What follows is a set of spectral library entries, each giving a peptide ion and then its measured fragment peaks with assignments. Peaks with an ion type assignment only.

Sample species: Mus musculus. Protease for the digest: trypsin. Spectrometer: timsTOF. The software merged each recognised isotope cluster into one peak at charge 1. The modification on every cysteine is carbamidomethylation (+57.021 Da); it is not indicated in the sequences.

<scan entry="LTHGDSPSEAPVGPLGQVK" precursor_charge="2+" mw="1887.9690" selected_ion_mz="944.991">
<ions>
  <pt MZ="130.086" I="87" label="y(1)-NH3"/>
  <pt MZ="147.113" I="97" label="y(1)"/>
  <pt MZ="246.182" I="88" label="y(2)"/>
  <pt MZ="310.114" I="102" label="internal HGD"/>
  <pt MZ="334.187" I="201" label="b(3)-H2O"/>
  <pt MZ="352.198" I="237" label="b(3)"/>
  <pt MZ="397.146" I="142" label="internal HGDS"/>
  <pt MZ="431.262" I="260" label="y(4)"/>
  <pt MZ="524.247" I="435" label="b(5)"/>
  <pt MZ="593.266" I="78" label="b(6)-H2O"/>
  <pt MZ="611.279" I="460" label="b(6)"/>
  <pt MZ="641.398" I="137" label="y(6)"/>
  <pt MZ="698.420" I="595" label="y(7)"/>
  <pt MZ="894.542" I="999" label="y(9)"/>
  <pt MZ="924.405" I="204" label="b(9)"/>
  <pt MZ="936.480" I="135" label="parent-NH3 2+"/>
  <pt MZ="965.577" I="308" label="y(10)"/>
  <pt MZ="995.442" I="529" label="b(10)"/>
  <pt MZ="1191.576" I="152" label="b(12)"/>
  <pt MZ="1248.595" I="83" label="b(13)"/>
  <pt MZ="1278.703" I="887" label="y(13)"/>
  <pt MZ="1365.741" I="297" label="y(14)"/>
  <pt MZ="1480.752" I="139" label="y(15)"/>
  <pt MZ="1537.782" I="483" label="y(16)"/>
  <pt MZ="1674.849" I="846" label="y(17)"/>
</ions>
</scan>
Est. probability: 0.99